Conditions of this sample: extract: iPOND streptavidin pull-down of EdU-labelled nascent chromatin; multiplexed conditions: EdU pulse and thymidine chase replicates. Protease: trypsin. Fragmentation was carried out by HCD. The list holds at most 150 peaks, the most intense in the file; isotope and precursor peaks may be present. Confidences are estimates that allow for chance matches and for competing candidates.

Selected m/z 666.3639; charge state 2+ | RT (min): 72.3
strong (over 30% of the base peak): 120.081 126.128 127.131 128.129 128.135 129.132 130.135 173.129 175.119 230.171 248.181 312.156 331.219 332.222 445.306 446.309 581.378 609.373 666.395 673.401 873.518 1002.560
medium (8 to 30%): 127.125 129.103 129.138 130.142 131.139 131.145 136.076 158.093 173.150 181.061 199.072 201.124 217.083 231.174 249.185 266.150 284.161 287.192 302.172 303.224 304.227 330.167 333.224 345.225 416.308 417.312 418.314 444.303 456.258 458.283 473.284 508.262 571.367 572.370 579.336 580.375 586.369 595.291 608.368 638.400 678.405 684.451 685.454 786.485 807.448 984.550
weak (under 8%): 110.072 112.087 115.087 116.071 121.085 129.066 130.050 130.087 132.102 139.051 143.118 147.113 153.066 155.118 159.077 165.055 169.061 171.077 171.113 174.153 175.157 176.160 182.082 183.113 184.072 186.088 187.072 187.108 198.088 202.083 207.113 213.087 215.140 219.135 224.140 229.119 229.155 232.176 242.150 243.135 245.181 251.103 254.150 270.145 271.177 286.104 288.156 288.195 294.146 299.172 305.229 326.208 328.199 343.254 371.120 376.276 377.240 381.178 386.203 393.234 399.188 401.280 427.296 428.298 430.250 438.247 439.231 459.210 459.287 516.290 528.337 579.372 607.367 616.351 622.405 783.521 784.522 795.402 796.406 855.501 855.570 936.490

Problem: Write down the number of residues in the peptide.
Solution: It contains 12 residues.

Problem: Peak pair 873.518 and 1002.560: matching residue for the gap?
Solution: The gap is 129.042, which matches glutamate (E), residue mass 129.043.

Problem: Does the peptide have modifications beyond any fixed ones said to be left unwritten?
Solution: Yes, list acetylation on the N-terminus.

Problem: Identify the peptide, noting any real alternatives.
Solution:
1. (+42.01)-SSIESLSIQGIR	99%

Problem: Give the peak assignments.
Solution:
immonium R-NH3	112.087
tag reporter	126.128
tag reporter	127.125
tag reporter	127.131
tag reporter	128.129
tag reporter	128.135
tag reporter	129.132
tag reporter	129.138
tag reporter	130.135
tag reporter	130.142
tag reporter	131.139
tag reporter	131.145
y1-NH3+	158.093
y1+	175.119
b2-H2O+	199.072
b2+	217.083
int(SLS-H2O)	270.145
y2-NH3+	271.177
int(SLS)	288.156
int(IQG)	299.172
a3+	302.172
b3-H2O+	312.156
y3-NH3+	328.199
b3+	330.167
y3+	345.225
int(SIQG)	386.203
y4-NH3+	456.258
b4+	459.210
y4+	473.284
y5+	586.369
y6+	673.401
y7+	786.485
y8-H2O+	855.501
y8+	873.518
y9-H2O+	984.550
y9+	1002.560

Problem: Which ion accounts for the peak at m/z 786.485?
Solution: The m/z 786.485 peak is y7+, meaning the last 7 residues (LSIQGIR), charge 1+.

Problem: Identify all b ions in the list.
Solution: b2, b3 and b4.

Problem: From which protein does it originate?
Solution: DNA repair protein RAD50 (rad50, Q9W252), residues 2 to 13 (other genes whose proteins hold it: 1).

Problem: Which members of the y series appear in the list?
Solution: y1, y3, y4, y5, y6, y7, y8 and y9.